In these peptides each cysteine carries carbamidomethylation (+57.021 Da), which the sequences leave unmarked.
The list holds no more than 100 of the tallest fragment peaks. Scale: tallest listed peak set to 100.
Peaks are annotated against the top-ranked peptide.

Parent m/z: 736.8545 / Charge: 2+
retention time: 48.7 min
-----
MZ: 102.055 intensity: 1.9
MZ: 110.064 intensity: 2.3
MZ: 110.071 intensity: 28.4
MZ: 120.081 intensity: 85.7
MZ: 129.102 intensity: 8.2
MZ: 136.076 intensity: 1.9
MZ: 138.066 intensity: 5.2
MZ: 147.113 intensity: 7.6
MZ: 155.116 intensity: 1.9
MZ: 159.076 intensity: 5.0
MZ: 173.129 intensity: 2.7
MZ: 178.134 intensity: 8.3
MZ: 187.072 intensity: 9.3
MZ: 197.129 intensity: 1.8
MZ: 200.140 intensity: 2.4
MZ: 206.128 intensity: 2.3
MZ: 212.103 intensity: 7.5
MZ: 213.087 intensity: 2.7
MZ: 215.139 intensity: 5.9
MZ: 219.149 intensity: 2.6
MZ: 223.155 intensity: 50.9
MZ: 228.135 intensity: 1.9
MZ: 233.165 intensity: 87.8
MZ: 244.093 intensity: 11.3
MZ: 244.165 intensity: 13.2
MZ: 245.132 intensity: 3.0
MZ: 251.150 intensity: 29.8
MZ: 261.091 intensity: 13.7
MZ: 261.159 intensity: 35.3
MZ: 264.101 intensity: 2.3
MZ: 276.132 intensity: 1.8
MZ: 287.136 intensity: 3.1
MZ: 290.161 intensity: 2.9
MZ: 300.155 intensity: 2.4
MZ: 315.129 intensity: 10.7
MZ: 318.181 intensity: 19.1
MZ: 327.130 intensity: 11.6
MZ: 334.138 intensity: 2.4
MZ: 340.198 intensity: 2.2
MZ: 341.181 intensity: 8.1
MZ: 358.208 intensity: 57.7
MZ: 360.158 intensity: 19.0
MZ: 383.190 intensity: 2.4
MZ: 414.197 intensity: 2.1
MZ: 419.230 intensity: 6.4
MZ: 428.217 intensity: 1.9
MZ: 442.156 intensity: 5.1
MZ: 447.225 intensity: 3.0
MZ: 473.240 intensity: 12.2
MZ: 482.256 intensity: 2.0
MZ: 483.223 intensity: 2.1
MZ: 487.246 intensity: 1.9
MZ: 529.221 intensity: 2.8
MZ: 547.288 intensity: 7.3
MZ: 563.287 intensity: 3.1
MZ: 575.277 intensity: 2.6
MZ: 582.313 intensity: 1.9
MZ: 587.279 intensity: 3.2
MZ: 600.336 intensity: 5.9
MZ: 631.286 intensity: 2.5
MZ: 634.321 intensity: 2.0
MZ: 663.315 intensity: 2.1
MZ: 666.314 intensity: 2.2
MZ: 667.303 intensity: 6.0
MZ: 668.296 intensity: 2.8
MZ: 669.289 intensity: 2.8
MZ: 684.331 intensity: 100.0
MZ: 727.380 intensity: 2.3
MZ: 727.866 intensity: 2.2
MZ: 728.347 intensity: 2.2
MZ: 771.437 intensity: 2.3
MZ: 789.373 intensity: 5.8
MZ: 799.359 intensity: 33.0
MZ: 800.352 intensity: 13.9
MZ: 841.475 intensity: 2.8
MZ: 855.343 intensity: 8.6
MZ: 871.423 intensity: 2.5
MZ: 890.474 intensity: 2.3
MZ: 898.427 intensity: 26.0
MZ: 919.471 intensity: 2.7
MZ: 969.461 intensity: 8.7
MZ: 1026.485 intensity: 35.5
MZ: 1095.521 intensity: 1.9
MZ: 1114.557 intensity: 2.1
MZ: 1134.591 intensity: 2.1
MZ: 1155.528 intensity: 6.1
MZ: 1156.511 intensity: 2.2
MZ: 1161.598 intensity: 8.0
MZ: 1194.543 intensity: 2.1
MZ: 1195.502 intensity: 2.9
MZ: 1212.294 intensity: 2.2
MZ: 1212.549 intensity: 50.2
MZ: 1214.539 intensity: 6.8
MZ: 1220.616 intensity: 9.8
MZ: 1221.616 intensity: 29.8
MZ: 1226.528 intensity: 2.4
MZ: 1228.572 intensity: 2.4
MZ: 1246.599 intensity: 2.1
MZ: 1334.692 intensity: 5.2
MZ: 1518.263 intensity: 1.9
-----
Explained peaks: 147.11 y1 +K, 358.21 y3 +PN, 473.24 y4 +D, 587.28 y5 +N, 684.33 y6 +P, 799.36 y7 +D, 898.43 y8 +V, 969.46 y9 +A, 1026.49 y10 +G, 1155.53 y11 +E, 663.32 y13(2+) +LG, 261.16 b2 +FL, 318.18 b3 +G, 447.23 b4 +E, 575.28 b6 +GA, 789.37 b8 +VD, 1212.55 b12, 129.10 y1-H2O, 340.20 y3-H2O, 341.18 y3-NH3, 666.31 y6-H2O, 667.30 y6-NH3, 1194.54 b12-H2O, 233.17 a2, 419.23 a4, 547.29 a6, 728.35 precursor-NH3(2+), 159.08 internal-GE-CO, 187.07 internal-GE, 212.10 internal-PN, 213.09 internal-DP, 228.14 internal-GAV, 244.09 internal-GEG, 300.16 internal-LGE, 315.13 internal-GEGA, 327.13 internal-DPN, 383.19 internal-AVDP, 442.16 internal-DPND, 102.06 imm. E, 120.08 imm. F
What it could be:
1. FLGEGAVDPNDPNK (very strong, 99%)
PTMs: none
Chemical formula: C64H97N17O23
Calculated mass: 1471.6943 Da
Precursor error: +0.1 ppm
Share of listed intensity explained: 66%
Source protein: Ras GTPase-activating-like protein IQGAP2 (IQGAP2, Q13576)
Position in protein: 1253-1266
Organism: Homo sapiens

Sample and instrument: This one is from Homo sapiens. Conditions of this sample: method: Q Exactive, LC-MS/MS. MS/MS fragmentation: HCD.